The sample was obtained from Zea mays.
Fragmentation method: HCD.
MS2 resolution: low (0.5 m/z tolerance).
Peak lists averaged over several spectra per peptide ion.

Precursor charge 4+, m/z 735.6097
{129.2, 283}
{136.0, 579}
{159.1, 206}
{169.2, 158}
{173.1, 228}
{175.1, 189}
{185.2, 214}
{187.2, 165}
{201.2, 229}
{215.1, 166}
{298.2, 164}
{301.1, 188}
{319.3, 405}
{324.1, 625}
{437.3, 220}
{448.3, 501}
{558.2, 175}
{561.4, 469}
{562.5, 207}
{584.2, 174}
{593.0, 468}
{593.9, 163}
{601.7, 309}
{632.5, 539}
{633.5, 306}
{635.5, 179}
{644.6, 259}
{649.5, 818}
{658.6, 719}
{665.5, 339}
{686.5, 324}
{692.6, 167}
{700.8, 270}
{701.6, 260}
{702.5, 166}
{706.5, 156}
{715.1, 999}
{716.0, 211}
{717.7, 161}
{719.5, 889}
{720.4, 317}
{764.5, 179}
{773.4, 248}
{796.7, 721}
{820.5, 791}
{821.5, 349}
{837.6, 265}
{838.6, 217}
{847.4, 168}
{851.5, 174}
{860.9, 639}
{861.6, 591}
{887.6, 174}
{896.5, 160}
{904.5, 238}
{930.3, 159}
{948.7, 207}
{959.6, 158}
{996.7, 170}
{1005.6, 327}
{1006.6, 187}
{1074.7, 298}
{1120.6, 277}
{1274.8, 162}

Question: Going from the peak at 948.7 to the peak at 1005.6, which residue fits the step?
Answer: Gap of 56.9 observed, consistent with residue mass 57.0 for glycine (G).

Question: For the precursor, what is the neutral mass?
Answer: The value is 2938.410 Da, the product of (m/z − 1.00728) and 4.

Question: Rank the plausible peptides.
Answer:
1) WHIEVPHDTSLLYEVDGQTSAIEGSR - 99%

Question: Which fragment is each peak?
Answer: imm(W) (159.1), y1 (175.1), y3 (319.3), b3 (437.3), y4 (448.3), y5 (561.4), y5 13C (562.5), y6 (632.5), b11++ (658.6), b5 (665.5), b12++ (715.1), y7 (719.5), y7 13C (720.4), b13++ (796.7), y8 (820.5), y8 13C (821.5), b14++ (860.9), y9 (948.7), b17++ (996.7), y10 (1005.6), y10 13C (1006.6), y11 (1120.6)

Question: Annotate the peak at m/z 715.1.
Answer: m/z 715.1 represents b12++, namely the first 12 residues (WHIEVPHDTSLL), charge 2+.

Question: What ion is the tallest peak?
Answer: The identity of the m/z 715.1 peak is b12++: the first 12 residues (WHIEVPHDTSLL), charge 2+.

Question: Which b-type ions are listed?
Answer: b3, b5, b11, b12, b13, b14 and b17.